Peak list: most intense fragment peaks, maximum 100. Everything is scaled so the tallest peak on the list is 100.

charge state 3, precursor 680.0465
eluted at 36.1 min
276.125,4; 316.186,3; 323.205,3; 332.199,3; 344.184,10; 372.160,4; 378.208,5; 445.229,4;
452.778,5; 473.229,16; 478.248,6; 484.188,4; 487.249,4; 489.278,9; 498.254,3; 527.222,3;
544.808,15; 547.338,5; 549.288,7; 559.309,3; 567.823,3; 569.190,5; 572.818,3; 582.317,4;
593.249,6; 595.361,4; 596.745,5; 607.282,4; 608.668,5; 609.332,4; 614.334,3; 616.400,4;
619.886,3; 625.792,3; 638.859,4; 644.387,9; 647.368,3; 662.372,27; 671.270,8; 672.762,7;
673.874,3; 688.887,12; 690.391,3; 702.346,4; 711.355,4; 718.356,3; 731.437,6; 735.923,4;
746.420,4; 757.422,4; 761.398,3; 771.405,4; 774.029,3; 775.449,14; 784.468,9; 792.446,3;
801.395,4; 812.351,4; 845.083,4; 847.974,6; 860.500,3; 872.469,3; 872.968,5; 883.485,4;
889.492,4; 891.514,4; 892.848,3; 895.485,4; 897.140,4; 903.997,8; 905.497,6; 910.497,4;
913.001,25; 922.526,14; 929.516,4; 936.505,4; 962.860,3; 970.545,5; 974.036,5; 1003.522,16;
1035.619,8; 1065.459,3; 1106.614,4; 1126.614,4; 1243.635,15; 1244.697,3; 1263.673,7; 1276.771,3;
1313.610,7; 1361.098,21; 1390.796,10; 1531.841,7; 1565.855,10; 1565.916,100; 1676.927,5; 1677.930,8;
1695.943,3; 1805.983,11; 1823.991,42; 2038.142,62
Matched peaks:
1565.916: y14
1823.991: y16
662.372: y6
1003.522: b9
473.229: b4
775.449: y7
922.526: y8
688.887: b12^2
1805.983: y16-18
344.184: b3
644.387: internal PPKHAI
1677.930: y15-17
903.997: y16-17^2
1035.619: y9
549.288: y5
1263.673: b11
478.248: y4
847.974: y15^2
905.497: y8-17
547.338: internal PKHAI
608.668: y16^3
872.968: b16-18^2
1676.927: y15-18
445.229: a4
332.199: internal AIF
316.186: a3
Candidate: TLEEPPKHAIFILATTEK (confident)
Modified residues: none; Formula: C94H152N22O28; Theoretical neutral mass: 2037.1146 Da; Mass error: +1.5 ppm; Share of listed intensity explained: 45%; Bonds covered: 9 of 17; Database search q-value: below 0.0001; Residues the ladder does not order: T1-L2, P5-A9, T15-K18

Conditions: Organism(s): Flavobacterium johnsoniae. enzyme=trypsin. The mass spectrometer used for acquisition was timsTOF Pro.